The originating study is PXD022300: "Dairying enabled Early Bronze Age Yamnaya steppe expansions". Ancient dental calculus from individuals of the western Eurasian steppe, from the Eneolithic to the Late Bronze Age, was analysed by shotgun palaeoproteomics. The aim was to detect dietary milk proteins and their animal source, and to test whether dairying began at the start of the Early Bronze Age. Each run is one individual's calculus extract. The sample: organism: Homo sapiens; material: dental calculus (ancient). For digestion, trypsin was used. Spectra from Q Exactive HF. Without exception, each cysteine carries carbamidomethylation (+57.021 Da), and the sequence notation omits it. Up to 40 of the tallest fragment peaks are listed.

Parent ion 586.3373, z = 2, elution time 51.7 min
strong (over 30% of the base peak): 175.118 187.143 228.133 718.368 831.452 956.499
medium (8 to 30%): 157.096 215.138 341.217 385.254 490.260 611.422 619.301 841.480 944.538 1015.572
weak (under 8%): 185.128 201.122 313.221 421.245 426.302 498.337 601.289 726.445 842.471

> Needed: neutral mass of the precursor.
From (m/z − 1.00728) × 2 we get 1170.660 Da.

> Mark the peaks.
| m/z | ion |
|---|---|
| 175.118 | y1 +R |
| 490.260 | y4 +TVD |
| 619.301 | y5 +E |
| 718.368 | y6 +V |
| 831.452 | y7 +L |
| 944.538 | y8 +L |
| 1015.572 | y9 +A |
| 157.096 | b2 +GV |
| 228.133 | b3 +A |
| 341.217 | b4 +L |
| 601.289 | y5-H2O |
| 313.221 | a4 |
| 185.128 | int(AL) |
| 201.122 | int(TV) |

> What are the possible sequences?
  GVALLVETVDR (0.99)